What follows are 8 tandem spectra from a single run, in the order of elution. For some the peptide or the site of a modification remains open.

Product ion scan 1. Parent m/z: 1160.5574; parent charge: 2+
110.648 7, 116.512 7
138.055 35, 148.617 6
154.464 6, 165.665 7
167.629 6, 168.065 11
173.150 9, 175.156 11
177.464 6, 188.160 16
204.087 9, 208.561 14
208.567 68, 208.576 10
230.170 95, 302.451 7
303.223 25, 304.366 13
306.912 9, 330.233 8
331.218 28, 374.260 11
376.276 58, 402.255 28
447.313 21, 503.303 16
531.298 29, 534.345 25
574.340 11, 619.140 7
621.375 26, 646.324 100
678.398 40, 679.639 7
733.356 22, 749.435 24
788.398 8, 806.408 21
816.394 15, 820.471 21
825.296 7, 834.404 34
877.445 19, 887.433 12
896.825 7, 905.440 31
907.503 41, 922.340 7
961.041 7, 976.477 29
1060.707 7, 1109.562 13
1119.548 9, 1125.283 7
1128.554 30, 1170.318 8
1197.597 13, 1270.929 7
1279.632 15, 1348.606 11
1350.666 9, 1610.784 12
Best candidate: [TMT6plex]-TAEDSTAAM[Oxidation]SSDSAAGSSAK[TMT6plex] selected as M+1
Conf.: 99%
Annotated peaks:
ion	m/z
b4	646.324
tag ion	230.170
y1	376.276
y8	907.503
y5	678.398
b6	834.404
b7	905.440
b3	531.298
b8	976.477
b2	402.255
b1	331.218
y4	621.375
y3	534.345
a1	303.223
y6	749.435
b5	733.356
a6	806.408
y7	820.471
y2	447.313
a7	877.445
a3	503.303
b6-H2O	816.394
y12-CH4SO	1279.632
y10	1109.562
b7-H2O	887.433
b12-CH4SO	1348.606
a2	374.260
y13-CH4SO	1350.666

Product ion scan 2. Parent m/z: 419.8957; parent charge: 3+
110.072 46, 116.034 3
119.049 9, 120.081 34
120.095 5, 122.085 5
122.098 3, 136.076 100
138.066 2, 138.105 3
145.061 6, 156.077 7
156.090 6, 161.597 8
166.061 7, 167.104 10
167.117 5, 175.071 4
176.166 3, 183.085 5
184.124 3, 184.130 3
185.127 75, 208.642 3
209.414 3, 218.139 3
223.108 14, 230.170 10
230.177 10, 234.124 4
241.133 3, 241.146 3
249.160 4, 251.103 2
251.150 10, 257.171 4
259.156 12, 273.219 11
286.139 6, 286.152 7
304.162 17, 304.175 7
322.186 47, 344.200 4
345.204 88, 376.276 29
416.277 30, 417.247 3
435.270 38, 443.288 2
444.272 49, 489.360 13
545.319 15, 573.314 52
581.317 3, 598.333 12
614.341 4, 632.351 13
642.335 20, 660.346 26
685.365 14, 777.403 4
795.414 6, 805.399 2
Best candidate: no peptide assigned

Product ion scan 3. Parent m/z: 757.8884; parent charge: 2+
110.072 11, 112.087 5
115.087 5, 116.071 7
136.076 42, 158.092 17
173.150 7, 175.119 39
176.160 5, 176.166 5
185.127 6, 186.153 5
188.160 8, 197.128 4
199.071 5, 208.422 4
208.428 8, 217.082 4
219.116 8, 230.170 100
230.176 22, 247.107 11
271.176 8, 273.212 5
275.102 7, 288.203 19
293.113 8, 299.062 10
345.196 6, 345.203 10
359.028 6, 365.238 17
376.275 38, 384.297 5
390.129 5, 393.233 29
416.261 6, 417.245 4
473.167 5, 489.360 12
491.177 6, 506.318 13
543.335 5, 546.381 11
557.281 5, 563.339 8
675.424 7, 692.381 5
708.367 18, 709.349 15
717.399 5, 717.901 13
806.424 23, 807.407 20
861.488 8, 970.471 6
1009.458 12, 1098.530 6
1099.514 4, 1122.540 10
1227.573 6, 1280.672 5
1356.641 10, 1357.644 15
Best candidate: [TMT6plex]-YLGQ[Deamidated]DYEQLR
Conf.: 98%
Annotated peaks:
ion	m/z
tag ion	230.170
immonium Y	136.076
y1	175.119
b1	393.233
b5	807.407
y2	288.203
y5	708.367
a1	365.238
y1-NH3	158.092
b2	506.318
y8	1009.458
y9	1122.540
y2-NH3	271.176
b3	563.339
b8	1227.573
y3	416.261
b6	970.471
immonium R-NH3	112.087
b4	692.381
b7	1099.514

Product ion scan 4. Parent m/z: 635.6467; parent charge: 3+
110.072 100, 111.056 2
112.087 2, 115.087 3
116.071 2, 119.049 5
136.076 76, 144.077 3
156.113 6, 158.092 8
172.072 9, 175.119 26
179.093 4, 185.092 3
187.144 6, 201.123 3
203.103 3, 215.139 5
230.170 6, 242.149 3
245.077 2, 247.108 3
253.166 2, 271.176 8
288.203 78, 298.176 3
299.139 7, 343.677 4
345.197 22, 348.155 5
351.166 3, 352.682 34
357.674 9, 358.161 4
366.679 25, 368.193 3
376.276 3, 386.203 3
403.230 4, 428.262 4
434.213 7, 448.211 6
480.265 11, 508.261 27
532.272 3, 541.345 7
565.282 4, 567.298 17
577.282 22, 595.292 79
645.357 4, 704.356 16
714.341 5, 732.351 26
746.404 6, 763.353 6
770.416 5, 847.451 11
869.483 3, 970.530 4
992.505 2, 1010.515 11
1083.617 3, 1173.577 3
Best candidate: [TMT6plex]-DYSHYYTTIQ[Deamidated]DLR
Conf.: 99%
Annotated peaks:
ion	m/z
immonium H	110.072
b3	595.292
y2	288.203
immonium Y	136.076
b2	508.261
b4	732.351
y1	175.119
b4^2+	366.679
b3-H2O	577.282
b1	345.197
a3	567.298
a4	704.356
y7	847.451
a2	480.265
y8	1010.515
b4-H2O^2+	357.674
y1-NH3	158.092
y2-NH3	271.176
y6	746.404
internal TI-CO	187.144
tag ion	230.170
b5^2+	448.211
internal TI	215.139
b4-H2O	714.341
y3	403.230
internal IQ[Deamidated]D	358.161
y5	645.357
y4	532.272
internal TT-H2O	185.092
y3-NH3	386.203
y9	1173.577
internal TT	203.103
y8-H2O	992.505
immonium R-NH3	112.087
internal Q[Deamidated]D	245.077

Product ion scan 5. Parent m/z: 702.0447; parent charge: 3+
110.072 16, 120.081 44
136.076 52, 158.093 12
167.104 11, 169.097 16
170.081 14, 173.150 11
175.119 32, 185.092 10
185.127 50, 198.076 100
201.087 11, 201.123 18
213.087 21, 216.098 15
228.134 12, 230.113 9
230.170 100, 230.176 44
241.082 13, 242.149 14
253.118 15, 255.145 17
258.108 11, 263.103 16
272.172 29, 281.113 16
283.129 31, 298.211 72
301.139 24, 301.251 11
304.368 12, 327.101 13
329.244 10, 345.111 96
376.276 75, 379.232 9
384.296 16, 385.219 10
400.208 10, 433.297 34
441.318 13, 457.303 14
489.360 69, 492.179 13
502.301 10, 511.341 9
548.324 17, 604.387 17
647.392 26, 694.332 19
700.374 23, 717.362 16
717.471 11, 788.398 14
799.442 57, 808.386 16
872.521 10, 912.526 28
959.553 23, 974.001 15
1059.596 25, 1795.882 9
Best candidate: [TMT6plex]-AGTEEAIVYSDIDLK[TMT6plex] with a sodium ion in place of a proton (+21.982 Da); the site is not settled
Conf.: 40%
Annotated peaks:
ion	m/z
tag ion	230.170
y1	376.276
y2	489.360
immonium Y	136.076
y3	604.387
b5	717.362
b6	788.398
y4	717.471

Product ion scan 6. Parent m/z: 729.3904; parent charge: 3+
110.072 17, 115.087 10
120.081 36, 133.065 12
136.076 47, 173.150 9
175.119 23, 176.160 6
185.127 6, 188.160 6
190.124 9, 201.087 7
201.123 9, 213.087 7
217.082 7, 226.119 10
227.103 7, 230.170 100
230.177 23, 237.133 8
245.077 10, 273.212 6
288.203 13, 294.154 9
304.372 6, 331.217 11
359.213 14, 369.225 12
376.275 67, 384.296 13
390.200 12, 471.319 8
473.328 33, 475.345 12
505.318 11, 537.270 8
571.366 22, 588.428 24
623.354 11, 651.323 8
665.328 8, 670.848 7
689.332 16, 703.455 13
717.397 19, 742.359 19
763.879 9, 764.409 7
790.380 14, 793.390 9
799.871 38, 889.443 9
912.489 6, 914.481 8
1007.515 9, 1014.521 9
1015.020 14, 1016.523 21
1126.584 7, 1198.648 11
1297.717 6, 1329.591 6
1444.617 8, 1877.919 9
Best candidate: [TMT6plex]-ENSETVVTGSLDDLVK[TMT6plex] with a sodium ion in place of a proton (+21.982 Da) (unlocalised)
Conf.: 90%
Annotated peaks:
ion	m/z
tag ion	230.170
y1	376.275
y3	588.428
b4	689.332
b5	790.380
b1	359.213
y4	703.455
y2	475.345
a1	331.217
y9	1198.648
b6	889.443
y15^2+	914.481
y10	1297.717

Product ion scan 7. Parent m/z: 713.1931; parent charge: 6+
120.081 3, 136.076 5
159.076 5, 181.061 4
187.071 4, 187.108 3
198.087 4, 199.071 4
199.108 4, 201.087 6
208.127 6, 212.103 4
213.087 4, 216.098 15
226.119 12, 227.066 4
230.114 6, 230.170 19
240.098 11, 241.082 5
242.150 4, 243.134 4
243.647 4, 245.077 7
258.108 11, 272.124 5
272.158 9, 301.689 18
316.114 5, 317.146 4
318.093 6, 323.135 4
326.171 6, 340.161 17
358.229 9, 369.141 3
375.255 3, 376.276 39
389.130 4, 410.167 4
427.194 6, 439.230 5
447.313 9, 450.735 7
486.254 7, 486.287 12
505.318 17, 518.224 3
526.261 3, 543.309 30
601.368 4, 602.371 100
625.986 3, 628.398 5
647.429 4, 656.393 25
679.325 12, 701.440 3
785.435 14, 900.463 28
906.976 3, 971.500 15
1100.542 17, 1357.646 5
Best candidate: [TMT6plex]-QQGLEDAEQELLSDDASSVSQIQSQTQSPQNVPEK[TMT6plex] selected as M+2
Conf.: 80%
Annotated peaks:
ion	m/z
y3	602.371
y1	376.276
b3	543.309
b6	900.463
b4	656.393
tag ion	230.170
y3^2+	301.689
y2	505.318
internal PQN	340.161
b8	1100.542
internal SQ	216.098
b7	971.500
b5	785.435
internal PQ	226.119
b2	486.287
internal EQ-H2O	240.098
internal EQ	258.108
b1	358.229
internal ED	245.077
internal SPQN	427.194
internal VPE	326.171
internal SDD	318.093
internal AE	201.087
internal QT	230.114
internal PQNV	439.230
a4	628.398
internal AS	159.076
internal EDA	316.114
b10	1357.646
internal ED-H2O	227.066
internal SQT	317.146
internal SQ-H2O	198.087
internal LE	243.134
internal DA	187.071
internal SDDA	389.130
internal QT-H2O	212.103
internal QI	242.150
y4	701.440
internal SV	187.108

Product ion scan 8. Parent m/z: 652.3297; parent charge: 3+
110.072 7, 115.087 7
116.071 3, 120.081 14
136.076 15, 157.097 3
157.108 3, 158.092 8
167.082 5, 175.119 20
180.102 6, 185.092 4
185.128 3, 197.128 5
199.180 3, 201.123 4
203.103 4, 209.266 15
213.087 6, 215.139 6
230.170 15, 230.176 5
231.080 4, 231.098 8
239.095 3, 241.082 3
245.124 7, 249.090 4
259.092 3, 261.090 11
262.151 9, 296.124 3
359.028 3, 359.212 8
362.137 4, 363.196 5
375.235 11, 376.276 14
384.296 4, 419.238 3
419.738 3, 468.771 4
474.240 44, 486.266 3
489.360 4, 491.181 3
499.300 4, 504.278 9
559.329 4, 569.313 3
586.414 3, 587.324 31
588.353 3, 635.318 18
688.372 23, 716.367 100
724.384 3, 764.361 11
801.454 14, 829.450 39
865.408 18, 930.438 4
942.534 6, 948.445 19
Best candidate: [TMT6plex]-EDLELIM[Oxidation]TEMEISR selected as M+1
Conf.: 99%
Annotated peaks:
ion	m/z
b4	716.367
b2	474.240
b5	829.450
b3	587.324
a4	688.372
y1	175.119
y8-CH4SO	948.445
y7	865.408
y5	635.318
tag ion	230.170
a5	801.454
y3	375.235
internal EM	261.090
y6	764.361
y2	262.151
y4	504.278
internal TE	231.098
y1-NH3	158.092
b1	359.212
y2-NH3	245.124
b6	942.534
internal TE-H2O	213.087
internal IS	201.123
internal TEM	362.137
internal TE-CO	203.103
internal M[Oxidation]T-H2O	231.080
internal M[Oxidation]T	249.090
a3	559.329
y1-H2O	157.108
internal TEME	491.181
b3-H2O	569.313
y4-H2O	486.266

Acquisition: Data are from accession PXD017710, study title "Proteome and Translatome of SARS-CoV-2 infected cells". Organism: Homo sapiens. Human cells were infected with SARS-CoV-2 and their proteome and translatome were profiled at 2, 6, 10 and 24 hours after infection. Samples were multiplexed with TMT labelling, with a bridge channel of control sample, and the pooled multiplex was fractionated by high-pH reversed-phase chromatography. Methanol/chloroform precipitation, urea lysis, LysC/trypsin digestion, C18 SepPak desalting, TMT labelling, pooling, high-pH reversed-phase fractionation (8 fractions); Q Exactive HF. Experimental condition: run type: fraction series; material: cells; fraction: 2. The sample was digested using trypsin. Setup: Q Exactive HF, HCD.